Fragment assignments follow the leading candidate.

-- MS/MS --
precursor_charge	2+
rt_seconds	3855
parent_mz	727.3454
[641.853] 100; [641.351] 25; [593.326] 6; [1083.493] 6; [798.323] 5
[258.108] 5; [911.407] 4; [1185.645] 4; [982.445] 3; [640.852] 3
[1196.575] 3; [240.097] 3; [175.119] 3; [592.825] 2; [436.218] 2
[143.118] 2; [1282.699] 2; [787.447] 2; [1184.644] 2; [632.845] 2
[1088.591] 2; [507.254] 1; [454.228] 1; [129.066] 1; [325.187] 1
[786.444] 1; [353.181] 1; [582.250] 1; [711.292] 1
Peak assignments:
  175.119 y1
  582.250 y4
  711.292 y5
  798.323 y6
  911.407 y7
  982.445 y8
  1083.493 y9
  1196.575 y10
  258.108 b2
  240.097 b2-H2O
  353.181 b3-H2O
  454.228 b4-H2O
Top candidate: EQITALSEYEDR
Estimated confidence: confident
Chemical formula: C61H96N16O25 | Monoisotopic mass: 1452.6733 Da | From protein: Tr-type G domain-containing protein (AXG93_1040s1360, A0A176VGF7) | Protein positions: 831-842 | Organism: Marchantia polymorpha | Observed mass: 1452.676 Da

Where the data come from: The sample comes from Marchantia polymorpha. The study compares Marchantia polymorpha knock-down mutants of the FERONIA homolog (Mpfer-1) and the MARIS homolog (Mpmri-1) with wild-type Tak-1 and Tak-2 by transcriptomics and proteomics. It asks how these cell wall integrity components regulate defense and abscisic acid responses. Recorded for this sample: run type: fraction series; material: thallus with rhizoids; pooled conditions: Tak-1, Tak-2, Mpfer-1, Mpmri-1; extract: strong cation exchange fractionation; fraction: SCX fraction 5. The digesting enzyme was trypsin. Fragmentation: HCD; instrument: Q Exactive Plus.